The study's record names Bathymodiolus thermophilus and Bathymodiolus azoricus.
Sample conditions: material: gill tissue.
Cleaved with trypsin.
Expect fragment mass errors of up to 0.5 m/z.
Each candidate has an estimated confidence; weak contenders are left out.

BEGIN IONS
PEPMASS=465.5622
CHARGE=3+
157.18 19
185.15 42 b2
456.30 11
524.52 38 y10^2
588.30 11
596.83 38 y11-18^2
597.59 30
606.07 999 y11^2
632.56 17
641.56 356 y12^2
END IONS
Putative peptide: IAYNGHETTGGFK (confidence 90%)
Mods: none
Mass error: +1.5 ppm
Share of listed intensity explained: 94%
Bonds covered: 3 of 12
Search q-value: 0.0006
Measured neutral mass: 1393.665 Da